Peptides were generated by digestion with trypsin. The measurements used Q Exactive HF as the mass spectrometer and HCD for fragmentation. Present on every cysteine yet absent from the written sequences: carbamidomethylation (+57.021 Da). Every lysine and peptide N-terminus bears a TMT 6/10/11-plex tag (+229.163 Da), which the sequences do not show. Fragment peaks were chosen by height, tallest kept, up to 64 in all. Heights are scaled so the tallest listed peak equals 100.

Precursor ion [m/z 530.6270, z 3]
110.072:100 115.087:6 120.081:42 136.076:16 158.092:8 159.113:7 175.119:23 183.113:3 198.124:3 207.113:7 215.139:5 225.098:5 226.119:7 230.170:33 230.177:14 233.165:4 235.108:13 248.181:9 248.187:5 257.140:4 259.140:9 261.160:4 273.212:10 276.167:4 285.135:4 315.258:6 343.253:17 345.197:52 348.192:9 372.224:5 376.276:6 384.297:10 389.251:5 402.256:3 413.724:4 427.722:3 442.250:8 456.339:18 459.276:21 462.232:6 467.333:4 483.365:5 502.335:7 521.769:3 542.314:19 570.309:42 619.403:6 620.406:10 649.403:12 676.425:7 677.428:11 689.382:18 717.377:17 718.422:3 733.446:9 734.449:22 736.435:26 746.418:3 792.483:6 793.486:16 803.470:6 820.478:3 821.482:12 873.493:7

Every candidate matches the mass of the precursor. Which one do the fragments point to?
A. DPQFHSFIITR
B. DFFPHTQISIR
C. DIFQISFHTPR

A. Series b and y, matched ions: 12 for A, 2 for B and 2 for C.

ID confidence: very strong, 99%
Labelled peaks: 110.072 imm(H) | 345.197 b1 | 120.081 imm(F) | 570.309 b3 | 230.170 whole tag | 736.435 y6 | 175.119 y1 | 542.314 a3 | 689.382 a4 | 717.377 b4 | 235.108 int. SF | 649.403 y5 | 259.140 y2-NH3 | 348.192 int. SFI | 158.092 y1-NH3 | 442.250 b2 | 226.119 int. PQ | 207.113 int. SF-CO | 502.335 y4 | 873.493 y7 | 462.232 b6-H2O^2+ | 225.098 int. HS | 372.224 y3-NH3 | 389.251 y3 | 215.139 int. IT | 233.165 int. FI-CO | 276.167 y2 | 261.160 int. FI | 285.135 int. FH | 257.140 int. FH-CO | 427.722 b5^2+ | 718.422 y6-H2O | 198.124 int. PQ-CO